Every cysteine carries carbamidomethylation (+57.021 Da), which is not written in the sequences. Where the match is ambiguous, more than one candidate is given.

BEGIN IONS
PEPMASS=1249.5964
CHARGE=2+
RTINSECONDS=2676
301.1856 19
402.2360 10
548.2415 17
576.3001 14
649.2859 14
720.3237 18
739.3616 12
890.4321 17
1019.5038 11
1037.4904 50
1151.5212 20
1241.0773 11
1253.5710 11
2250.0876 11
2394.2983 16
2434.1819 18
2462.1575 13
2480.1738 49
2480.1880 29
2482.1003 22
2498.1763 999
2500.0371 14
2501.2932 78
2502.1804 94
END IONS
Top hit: TM[+15.9949]ADLTAGINEITNPSNYSSTPGK
ID confidence: 90%
Modified residues: oxidation on M2
Chemical formula: C104H168N28O41S
Calculated mass: 2497.1642 Da
Protein: L-type lectin-like domain-containing protein (D1632_03300, A0A3M7LE36)
Organism: Chryseobacterium nematophagum
Precursor neutral mass: 2497.178 Da
Residues whose order the peaks leave open: T1-M2, A3-L5, G8-I9, N10-T13, P15-N17, P22-K24
Matched peaks:
- 301.19: y3
- 402.24: y4
- 548.24: b5
- 576.30: y6
- 649.29: b6
- 720.32: b7
- 739.36: y7
- 890.43: b9
- 1037.49: y10
- 1151.52: y11
- 1241.08: prec-17^2+
- 2250.09: y22
- 2498.18: prec

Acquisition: The sample was sourced from Chryseobacterium nematophagum. Conditions of this sample: material: culture supernatant (secreted proteins); genotype: wild type; time: overnight culture; extract: TCA precipitation. The digestion used trypsin. The instrument in this experiment was timsTOF HT.